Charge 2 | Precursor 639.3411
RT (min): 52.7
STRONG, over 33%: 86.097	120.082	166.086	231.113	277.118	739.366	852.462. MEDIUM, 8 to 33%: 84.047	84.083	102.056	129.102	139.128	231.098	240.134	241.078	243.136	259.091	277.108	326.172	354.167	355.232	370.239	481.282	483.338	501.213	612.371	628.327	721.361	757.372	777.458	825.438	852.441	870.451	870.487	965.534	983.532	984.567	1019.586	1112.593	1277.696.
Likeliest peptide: EELEKQLIEF (prob. 99%)
Mods: none | Molecular formula: C58H92N12O20 | Calculated monoisotopic mass: 1276.6551 Da | Mass error: +9.8 ppm | Cleavages seen: 6 of 9 | Protein: Protein Hook homolog 1 (HOOK1, Q9UJC3) | Neutral mass: 1276.668 Da | Order taken from the database: L3-E4, K5-Q6
Peak identities: immonium L/I 86.097 | a1 102.056 | immonium F 120.082 | y1 166.086 | a2 231.098 | b2-H2O 241.078 | int(EL) 243.136 | b2 259.091 | y2-H2O 277.118 | b3-H2O 354.167 | int(QLI) 355.232 | b4 501.213 | b6-H2O 739.366 | b6 757.372 | y6 777.458 | b7-H2O 852.441 | b7 870.451 | b8-H2O 965.534 | b8 983.532 | y8 1019.586 | b9 1112.593

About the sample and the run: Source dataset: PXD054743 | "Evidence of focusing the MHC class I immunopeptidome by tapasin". The sample originates from Homo sapiens. The study asks whether the peptide-editing chaperone tapasin focuses the MHC class I peptide repertoire toward high-affinity ligands. MHC class I peptides were eluted from 721.220 cells engineered to express tapasin and one of three closely related allomorphs: HLA-B*44:02 (tapasin dependent), HLA-B*44:05 (tapasin independent) or HLA-B*44:05 W147A (tapasin dependent). The peptides of each line were fractionated into pools and analysed by mass spectrometry. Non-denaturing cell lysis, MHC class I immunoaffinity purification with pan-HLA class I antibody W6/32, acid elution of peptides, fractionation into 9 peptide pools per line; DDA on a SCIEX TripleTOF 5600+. Sample conditions: strain: LCL 721.220; material: B-lymphoblast cell line; genotype: HLA-B*44:02 with tapasin; extract: MHC class I immunoaffinity purified peptides, acid eluted; fraction: 5. Measurement was carried out with no protease digestion. Source instrument: TripleTOF 5600.